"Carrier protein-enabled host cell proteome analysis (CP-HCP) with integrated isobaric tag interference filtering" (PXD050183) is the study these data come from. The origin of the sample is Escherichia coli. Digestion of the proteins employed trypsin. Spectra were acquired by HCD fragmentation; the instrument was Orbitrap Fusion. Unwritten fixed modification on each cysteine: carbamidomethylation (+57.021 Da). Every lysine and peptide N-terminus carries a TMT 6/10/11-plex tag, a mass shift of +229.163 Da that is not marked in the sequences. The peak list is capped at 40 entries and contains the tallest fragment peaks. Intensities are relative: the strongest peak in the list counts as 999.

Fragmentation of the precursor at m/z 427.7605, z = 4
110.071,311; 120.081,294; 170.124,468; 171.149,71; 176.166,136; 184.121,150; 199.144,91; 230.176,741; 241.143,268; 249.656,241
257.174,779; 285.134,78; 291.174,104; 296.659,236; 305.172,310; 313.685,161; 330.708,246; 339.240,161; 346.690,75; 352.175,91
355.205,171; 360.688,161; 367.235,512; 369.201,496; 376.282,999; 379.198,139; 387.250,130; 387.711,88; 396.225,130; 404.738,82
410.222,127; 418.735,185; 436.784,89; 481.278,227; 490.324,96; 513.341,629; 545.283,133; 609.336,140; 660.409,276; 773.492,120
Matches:
  HNQQVVLFHK (99%)
Modified residues: only the fixed ones; Elemental formula: C73[13C]8H128N20[15N]2O18; Error: +8.4 ppm; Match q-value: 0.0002; Species: Escherichia coli; Measured neutral mass: 1707.013 Da; Residues the ladder does not order: none
Matched peaks: 376.28 (y1); 513.34 (y2); 257.17 (y2++); 660.41 (y3); 330.71 (y3++); 773.49 (y4); 387.25 (y4++); 436.78 (y5++); 367.24 (b1); 184.12 (b1++); 481.28 (b2); 241.14 (b2++); 609.34 (b3); 305.17 (b3++); 369.20 (b4++); 418.74 (b5++); 296.66 (b3-NH3++); 360.69 (b4-NH3++); 410.22 (b5-NH3++); 339.24 (a1); 171.15 (internal VV-CO); 199.14 (internal VV); 110.07 (H immonium); 120.08 (F immonium)